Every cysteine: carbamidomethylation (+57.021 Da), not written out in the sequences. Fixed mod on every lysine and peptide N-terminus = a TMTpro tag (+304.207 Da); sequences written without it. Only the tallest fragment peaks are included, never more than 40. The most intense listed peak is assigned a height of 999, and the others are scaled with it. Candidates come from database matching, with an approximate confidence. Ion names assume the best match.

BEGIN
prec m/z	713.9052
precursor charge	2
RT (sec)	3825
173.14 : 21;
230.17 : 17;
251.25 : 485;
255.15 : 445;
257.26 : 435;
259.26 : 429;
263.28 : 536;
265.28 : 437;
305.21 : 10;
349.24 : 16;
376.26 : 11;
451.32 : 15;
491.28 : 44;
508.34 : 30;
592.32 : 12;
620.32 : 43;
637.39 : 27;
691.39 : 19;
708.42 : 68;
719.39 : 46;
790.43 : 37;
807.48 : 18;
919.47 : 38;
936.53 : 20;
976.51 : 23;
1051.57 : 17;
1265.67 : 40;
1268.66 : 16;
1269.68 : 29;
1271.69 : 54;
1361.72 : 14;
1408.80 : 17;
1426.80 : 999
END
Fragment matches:
mz,ion
376.26,b1
451.32,y1
491.28,b2
508.34,y2
592.32,a3
620.32,b3
637.39,y3
691.39,y4-17
708.42,y4
719.39,b4
790.43,b5
807.48,y5
919.47,b6
936.53,y6
976.51,b7
1051.57,y7
1426.80,precursor
Matches:
#1 ADEVAEGK [90%]
PTMs: only the fixed ones; Theoretical neutral mass: 1425.7961 Da; Cleavages seen: 7 of 7; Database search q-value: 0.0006; Peptide ends: one end was not made by the enzyme

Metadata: Sampled organism(s): Cricetulus griseus. The sample: run type: fraction series; strain: CHO-K1 GS; material: cells; extract: tryptic peptides, high pH reversed-phase fraction; fraction: fraction 1. The digestion used trypsin. The peptides were measured on timsTOF Pro.